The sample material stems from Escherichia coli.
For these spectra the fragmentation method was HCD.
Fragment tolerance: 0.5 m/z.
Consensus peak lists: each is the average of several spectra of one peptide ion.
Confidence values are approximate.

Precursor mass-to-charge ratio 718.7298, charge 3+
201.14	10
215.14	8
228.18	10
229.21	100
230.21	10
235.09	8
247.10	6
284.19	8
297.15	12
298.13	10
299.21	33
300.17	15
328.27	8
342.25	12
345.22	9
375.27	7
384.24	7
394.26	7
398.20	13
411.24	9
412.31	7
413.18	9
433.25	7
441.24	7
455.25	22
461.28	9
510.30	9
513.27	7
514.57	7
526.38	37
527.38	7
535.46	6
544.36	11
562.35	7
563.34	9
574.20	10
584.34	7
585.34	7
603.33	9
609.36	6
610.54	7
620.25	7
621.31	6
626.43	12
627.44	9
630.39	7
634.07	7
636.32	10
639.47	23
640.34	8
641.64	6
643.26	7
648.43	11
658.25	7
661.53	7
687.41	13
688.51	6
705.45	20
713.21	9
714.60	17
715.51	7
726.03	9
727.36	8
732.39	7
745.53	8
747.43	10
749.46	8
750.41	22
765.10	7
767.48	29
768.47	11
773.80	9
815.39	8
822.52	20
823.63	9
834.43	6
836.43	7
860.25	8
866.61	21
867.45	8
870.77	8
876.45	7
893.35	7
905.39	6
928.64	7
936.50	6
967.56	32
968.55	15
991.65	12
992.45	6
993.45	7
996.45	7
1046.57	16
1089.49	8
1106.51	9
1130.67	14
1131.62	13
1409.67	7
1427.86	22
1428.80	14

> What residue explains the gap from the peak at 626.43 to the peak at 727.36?
For a gap of 100.93, the match is threonine (T), with residue mass 101.05.

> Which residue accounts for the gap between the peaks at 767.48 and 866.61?
For a gap of 99.13, the match is valine (V), with residue mass 99.07.

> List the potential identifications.
1) GQIIDVTPSLYTVQL[Label:13C(6)]AGTSGK, probability 0.99

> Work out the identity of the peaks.
299.21	b3
394.26	b4-H2O
510.30	b5-NH3
585.34	b11-H2O++
609.36	b6-NH3
626.43	b6
639.47	y7
640.34	y7 M+1
705.45	y14-H2O++
714.60	y14++
727.36	b7
765.10	y15++
767.48	y8
768.47	y8 M+1
866.61	y9
867.45	y9 M+1
928.64	y18++
967.56	y10
968.55	y10 M+1
1130.67	y11
1427.86	y14
1428.80	y14 M+1

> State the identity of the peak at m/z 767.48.
The annotation at m/z 767.48 is y8, which stands for the last 8 residues (QLAGTSGK), charge 1+.

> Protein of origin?
Acetolactate synthase isozyme 3 small subunit (ilvH, P00894), residues 110 to 130.

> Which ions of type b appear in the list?
b3, b6 and b7.

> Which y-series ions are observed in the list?
y7, y8, y9, y10, y11, y14, y15 and y18.